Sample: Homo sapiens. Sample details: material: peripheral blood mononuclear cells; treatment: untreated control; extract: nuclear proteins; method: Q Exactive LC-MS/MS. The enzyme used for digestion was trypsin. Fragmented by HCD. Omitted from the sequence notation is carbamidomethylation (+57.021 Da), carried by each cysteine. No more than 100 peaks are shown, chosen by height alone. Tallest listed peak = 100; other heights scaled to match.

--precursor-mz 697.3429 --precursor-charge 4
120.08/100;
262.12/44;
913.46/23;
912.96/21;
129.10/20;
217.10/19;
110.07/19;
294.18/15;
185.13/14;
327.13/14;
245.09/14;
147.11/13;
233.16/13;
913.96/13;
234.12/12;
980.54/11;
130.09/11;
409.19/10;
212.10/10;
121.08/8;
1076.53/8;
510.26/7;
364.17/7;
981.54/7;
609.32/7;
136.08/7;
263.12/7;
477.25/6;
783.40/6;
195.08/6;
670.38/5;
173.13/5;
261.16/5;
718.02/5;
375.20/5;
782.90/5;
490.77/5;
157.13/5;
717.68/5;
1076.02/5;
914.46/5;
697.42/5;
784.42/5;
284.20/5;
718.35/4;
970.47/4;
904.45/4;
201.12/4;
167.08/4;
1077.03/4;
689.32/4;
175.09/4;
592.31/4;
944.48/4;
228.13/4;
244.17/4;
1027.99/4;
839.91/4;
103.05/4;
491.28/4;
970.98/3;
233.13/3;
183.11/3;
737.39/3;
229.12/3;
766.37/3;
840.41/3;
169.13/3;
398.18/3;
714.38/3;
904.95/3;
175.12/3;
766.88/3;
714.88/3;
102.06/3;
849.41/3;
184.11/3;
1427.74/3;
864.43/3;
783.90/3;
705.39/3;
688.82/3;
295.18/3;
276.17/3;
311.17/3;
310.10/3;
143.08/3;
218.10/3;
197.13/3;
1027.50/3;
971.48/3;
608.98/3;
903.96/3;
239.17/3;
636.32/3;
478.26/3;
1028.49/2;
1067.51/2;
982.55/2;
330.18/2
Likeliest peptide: FNFLNPNDPYHAYYRHKVSEFK
Confidence: 0.99
Mods: none
Precursor mass error: +0.9 ppm
Matched intensity: 72%
Protein match: Splicing factor 3A subunit 1 (SF3A1, Q15459)
Measured neutral mass: 2785.342 Da
Marked peaks: y1 +K (147.11), y2 +F (294.18), y4 +SE (510.26), y5 +V (609.32), y11 (1427.74), y11^2+ (714.38), y12^2+ +H (782.90), y13^2+ +Y (864.43), y14^2+ +P (912.96), y14^3+ (608.98), y15^2+ +D (970.47), y16^2+ +N (1027.50), y17^2+ +P (1076.02), y17^3+ (717.68), b2 +FN (262.12), b3 +F (409.19), b5 +LN (636.32), y1-H2O (129.10), y1-NH3 (130.09), y2-H2O (276.17), y14-H2O^2+ (903.96), y14-NH3^2+ (904.45), y17-NH3^2+ (1067.51), b2-NH3 (245.09), a2 (234.12), int. NP-CO (184.11), int. NP (212.10), int. LN (228.13), int. FL-CO (233.16), int. FL (261.16), int. PND (327.13), int. NFL (375.20), int. PYH (398.18), imm. E (102.06), imm. H (110.07), imm. F (120.08), imm. Y (136.08), imm. F 13C (121.08), b2 13C (263.12), y2 13C (295.18), y11^2+ 13C (714.88), y17^3+ 13C (718.02), y17^3+ 13C2 (718.35), y12^2+ 13C (783.40), y12^2+ 13C2 (783.90), y14-NH3^2+ 13C (904.95), y14^2+ 13C (913.46), y14^2+ 13C2 (913.96), y14^2+ 13C3 (914.46), y15^2+ 13C (970.98), y15^2+ 13C2 (971.48), y16^2+ 13C (1027.99), y16^2+ 13C2 (1028.49), y17^2+ 13C (1076.53), y17^2+ 13C2 (1077.03)